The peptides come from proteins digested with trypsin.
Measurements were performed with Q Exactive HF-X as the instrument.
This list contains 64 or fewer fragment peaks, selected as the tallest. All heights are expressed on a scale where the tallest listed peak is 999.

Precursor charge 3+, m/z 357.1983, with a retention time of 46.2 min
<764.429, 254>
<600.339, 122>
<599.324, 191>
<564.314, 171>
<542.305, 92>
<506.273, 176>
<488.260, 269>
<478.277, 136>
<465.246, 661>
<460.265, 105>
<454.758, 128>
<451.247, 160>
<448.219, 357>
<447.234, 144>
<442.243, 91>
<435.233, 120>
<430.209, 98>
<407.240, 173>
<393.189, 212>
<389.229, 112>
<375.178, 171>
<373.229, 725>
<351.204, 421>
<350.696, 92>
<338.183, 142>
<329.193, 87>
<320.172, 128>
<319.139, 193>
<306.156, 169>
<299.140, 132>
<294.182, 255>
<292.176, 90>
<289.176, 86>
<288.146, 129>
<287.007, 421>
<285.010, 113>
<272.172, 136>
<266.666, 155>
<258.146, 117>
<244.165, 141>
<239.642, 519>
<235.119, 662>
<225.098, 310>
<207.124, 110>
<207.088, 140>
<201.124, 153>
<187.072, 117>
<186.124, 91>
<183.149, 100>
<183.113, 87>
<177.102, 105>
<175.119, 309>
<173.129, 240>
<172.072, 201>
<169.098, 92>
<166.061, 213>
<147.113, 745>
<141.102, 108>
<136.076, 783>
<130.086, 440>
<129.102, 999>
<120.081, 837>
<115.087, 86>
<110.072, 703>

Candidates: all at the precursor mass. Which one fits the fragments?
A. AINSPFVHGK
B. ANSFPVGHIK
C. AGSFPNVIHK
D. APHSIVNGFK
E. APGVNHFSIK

D, peptide APHSIVNGFK. Matched b and y fragment ions: 1 for A, 1 for B, 1 for C, 11 for D and 3 for E.

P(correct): 99%
Peak labels:
* 110.072 = imm H
* 120.081 = imm F
* 129.102 = y1-H2O
* 130.086 = y1-NH3
* 141.102 = a2
* 147.113 = y1
* 169.098 = b2
* 172.072 = internal NG
* 173.129 = internal SI-CO
* 183.113 = internal SI-H2O
* 201.124 = internal SI
* 207.088 = internal HS-H2O
* 207.124 = internal PH-CO
* 225.098 = internal HS
* 235.119 = internal PH
* 288.146 = b3-H2O
* 294.182 = y2
* 306.156 = b3
* 319.139 = internal NGF
* 320.172 = internal HSI-H2O
* 338.183 = internal HSI
* 351.204 = y3
* 375.178 = b4-H2O
* 393.189 = b4
* 435.233 = internal PHSI
* 442.243 = y8-H2O^2
* 447.234 = y4-H2O
* 448.219 = y4-NH3
* 451.247 = y8^2
* 465.246 = y4
* 478.277 = a5
* 488.260 = b5-H2O
* 506.273 = b5
* 564.314 = y5
* 764.429 = y7